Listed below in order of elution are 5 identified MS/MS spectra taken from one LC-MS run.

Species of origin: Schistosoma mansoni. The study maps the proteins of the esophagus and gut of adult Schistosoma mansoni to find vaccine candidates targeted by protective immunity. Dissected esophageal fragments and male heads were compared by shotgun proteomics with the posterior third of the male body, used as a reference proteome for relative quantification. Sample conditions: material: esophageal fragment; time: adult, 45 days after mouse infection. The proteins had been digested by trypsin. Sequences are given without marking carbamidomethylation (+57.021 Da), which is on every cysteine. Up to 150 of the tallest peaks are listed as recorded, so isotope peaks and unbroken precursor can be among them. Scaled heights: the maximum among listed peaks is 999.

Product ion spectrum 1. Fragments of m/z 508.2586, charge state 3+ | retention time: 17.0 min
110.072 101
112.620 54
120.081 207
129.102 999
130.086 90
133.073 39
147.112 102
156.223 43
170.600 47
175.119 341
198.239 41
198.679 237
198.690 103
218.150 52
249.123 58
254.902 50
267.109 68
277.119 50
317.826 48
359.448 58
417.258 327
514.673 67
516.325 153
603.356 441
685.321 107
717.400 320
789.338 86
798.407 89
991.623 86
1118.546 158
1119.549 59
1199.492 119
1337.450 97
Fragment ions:
y1	175.12
y3	417.26
y4	516.33
y5	603.36
y6	717.40
y10	1118.55
b7-NH3	789.34
internal-FE-CO	249.12
internal-FE	277.12
F immonium	120.08
y10 isotope	1119.55
Peptide matches:
1. KFESANENSVNKR (near certain, 99%)
Calculated mass: 1521.7536 Da
Backbone bonds with an ion: 6 of 12
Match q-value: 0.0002
Neutral mass: 1521.754 Da

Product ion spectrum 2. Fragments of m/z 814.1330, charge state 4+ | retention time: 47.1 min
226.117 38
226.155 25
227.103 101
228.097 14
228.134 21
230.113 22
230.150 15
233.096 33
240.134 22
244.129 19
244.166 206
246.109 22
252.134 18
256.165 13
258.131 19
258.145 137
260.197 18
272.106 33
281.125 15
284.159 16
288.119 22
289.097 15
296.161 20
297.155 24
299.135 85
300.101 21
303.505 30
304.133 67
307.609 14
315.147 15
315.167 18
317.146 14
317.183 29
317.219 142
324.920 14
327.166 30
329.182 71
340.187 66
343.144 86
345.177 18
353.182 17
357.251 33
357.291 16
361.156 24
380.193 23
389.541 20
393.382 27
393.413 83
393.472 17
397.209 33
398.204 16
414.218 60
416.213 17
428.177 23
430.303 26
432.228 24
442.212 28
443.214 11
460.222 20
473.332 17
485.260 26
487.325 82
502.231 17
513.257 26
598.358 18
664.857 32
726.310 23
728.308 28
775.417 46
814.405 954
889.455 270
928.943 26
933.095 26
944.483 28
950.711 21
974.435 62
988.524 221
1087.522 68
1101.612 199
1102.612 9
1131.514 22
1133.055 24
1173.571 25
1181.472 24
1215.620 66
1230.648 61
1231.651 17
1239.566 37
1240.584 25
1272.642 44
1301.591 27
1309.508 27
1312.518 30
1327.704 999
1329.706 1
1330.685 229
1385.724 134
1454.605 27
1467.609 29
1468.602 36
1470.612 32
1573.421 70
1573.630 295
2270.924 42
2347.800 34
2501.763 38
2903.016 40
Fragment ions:
y2	260.20
y3	317.22
y4	430.30
y5	487.33
y5++	244.17
y7	775.42
y8	889.46
y9	988.52
y10	1101.61
y11	1230.65
y12	1327.70
b3	304.13
b4	361.16
b5	460.22
y6-NH3	598.36
b4-H2O	343.14
b5-H2O	442.21
a5	432.23
internal-GVS-H2O	226.12
internal-PE	227.10
internal-SAS-H2O	228.10
internal-GLG	228.13
internal-ASA	230.11
internal-MT	233.10
internal-TGV-H2O	240.13
internal-GVS	244.13
internal-SAS	246.11
internal-TGV	258.15
internal-SAE	288.12
internal-CQ	289.10
internal-GVSA	315.17
internal-SASA	317.15
internal-PEL	340.19
internal-TGVS	345.18
internal-AELE	443.21
y10 isotope	1102.61
y11 isotope	1231.65
Peptide matches:
1. AMTGVSASAELENHCSGSHPELVNCQGLGLK (very likely, 90%)
Calculated mass: 3252.4962 Da
Backbone bonds with an ion: 13 of 30
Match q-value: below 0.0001
Neutral mass: 3252.503 Da

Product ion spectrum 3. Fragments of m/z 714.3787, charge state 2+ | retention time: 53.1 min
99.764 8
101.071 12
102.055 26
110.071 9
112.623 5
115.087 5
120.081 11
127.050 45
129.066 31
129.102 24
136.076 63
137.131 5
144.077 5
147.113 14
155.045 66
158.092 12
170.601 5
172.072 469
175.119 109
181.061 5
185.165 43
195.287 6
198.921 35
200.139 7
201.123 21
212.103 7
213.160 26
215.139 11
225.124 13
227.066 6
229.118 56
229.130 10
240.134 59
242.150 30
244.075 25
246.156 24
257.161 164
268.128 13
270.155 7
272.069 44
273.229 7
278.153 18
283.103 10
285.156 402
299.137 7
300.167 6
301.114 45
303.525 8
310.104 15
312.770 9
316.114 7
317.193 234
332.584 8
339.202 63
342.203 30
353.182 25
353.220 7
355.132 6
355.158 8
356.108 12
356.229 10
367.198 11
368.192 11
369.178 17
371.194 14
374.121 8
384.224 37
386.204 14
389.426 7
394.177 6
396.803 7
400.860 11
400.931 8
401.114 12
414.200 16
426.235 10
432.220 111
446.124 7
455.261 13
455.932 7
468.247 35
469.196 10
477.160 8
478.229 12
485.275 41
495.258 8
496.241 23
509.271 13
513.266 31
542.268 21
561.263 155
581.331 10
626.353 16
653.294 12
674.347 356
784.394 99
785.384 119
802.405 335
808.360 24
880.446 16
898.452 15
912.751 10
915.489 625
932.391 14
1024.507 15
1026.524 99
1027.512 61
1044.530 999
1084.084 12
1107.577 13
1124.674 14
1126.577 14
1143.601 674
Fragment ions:
y1	175.12
y2	246.16
y3	317.19
y4	432.22
y5	561.26
y6	674.35
y7	802.41
y8	915.49
y9	1044.53
y10	1143.60
b2	172.07
b3	285.16
b4	384.22
b5	513.27
b6	626.35
y1-NH3	158.09
y2-NH3	229.13
y3-NH3	300.17
y7-H2O	784.39
y7-NH3	785.38
y9-H2O	1026.52
y9-NH3	1027.51
y10-NH3	1126.58
b2-NH3	155.05
b3-NH3	268.13
b4-NH3	367.20
b5-H2O	495.26
b5-NH3	496.24
a2	144.08
a3	257.16
a4	356.23
a5	485.28
internal-IV-CO	185.17
internal-VE-CO	201.12
internal-IV	213.16
internal-VE	229.12
internal-LQ	242.15
internal-EDA	316.11
internal-IVE	342.20
internal-ELQ-H2O	353.18
internal-ELQ	371.19
Q immonium	101.07
E immonium	102.06
Peptide matches:
1. GNIVELQLEDAAR (near certain, 99%)
Calculated mass: 1426.7416 Da
Backbone bonds with an ion: 11 of 12
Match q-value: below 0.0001
Neutral mass: 1426.743 Da

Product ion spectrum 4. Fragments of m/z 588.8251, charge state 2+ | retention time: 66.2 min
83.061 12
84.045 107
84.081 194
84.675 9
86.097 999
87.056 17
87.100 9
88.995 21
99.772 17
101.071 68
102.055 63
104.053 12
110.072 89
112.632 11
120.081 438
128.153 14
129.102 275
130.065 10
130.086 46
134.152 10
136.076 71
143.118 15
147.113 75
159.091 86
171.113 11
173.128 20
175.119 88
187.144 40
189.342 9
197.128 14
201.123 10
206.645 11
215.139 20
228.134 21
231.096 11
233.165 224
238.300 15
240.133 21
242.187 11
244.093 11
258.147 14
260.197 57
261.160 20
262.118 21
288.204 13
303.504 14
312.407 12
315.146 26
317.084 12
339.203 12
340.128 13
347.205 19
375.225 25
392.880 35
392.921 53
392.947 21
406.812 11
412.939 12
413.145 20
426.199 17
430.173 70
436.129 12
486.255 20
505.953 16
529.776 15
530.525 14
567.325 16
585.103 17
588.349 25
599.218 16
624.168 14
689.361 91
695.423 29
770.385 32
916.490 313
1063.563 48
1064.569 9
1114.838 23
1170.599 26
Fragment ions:
y1	147.11
y2	260.20
y3	375.23
y5	689.36
y8	916.49
y9	1063.56
b2	261.16
y1-H2O	129.10
y1-NH3	130.09
y2-H2O	242.19
y4-NH3	486.26
a2	233.17
internal-GL-CO	143.12
internal-GL	171.11
internal-GGL	228.13
internal-QD	244.09
internal-FGG	262.12
internal-WQ	315.15
internal-WQD	430.17
Q-NH3 immonium	84.05
K-NH3 immonium	84.08
L/I immonium	86.10
Q immonium	101.07
F immonium	120.08
W immonium	159.09
L/I immonium isotope	87.10
y9 isotope	1064.57
Peptide matches:
1. IFGGLWQDIK (near certain, 99%)
Calculated mass: 1175.6339 Da
Backbone bonds with an ion: 6 of 9
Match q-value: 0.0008
Source protein: Anion exchange protein (G4VMR3)
Neutral mass: 1175.636 Da

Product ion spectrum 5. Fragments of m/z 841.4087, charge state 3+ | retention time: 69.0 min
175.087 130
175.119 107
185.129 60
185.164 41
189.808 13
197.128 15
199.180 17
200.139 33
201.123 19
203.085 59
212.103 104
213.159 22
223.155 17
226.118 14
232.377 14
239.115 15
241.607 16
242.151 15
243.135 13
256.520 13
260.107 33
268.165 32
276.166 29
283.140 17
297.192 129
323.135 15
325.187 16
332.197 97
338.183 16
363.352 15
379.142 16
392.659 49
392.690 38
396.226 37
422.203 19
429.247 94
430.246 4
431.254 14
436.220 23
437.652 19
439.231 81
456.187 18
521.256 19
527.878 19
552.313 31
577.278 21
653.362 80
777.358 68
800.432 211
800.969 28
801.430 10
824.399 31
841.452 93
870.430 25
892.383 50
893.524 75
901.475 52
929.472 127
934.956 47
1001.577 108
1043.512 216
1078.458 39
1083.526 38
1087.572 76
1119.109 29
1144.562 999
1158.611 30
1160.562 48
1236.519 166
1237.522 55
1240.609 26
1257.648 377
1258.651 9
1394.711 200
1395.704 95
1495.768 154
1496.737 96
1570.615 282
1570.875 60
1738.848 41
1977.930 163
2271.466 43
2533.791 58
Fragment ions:
y1	175.12
y2	276.17
y3	439.23
y4	552.31
y5	653.36
y6	800.43
y7	929.47
y8	1043.51
y9	1144.56
y10	1257.65
y11	1394.71
y12	1495.77
y14	1738.85
y18++	1083.53
y20++	1160.56
b2	203.09
b3	260.11
y3-NH3	422.20
y10-NH3	1240.61
y16-H2O	1977.93
a2	175.09
internal-GPG	212.10
internal-TH	239.12
internal-LQ	242.15
internal-PGL	268.17
internal-GPGL	325.19
internal-PGLQ	396.23
y6 isotope	801.43
y10 isotope	1258.65
y11 isotope	1395.70
Peptide matches:
1. AMGPGLQEGWTHITNEFTIYTR (near certain, 99%)
Calculated mass: 2521.2060 Da
Backbone bonds with an ion: 16 of 21
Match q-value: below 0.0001
Neutral mass: 2521.204 Da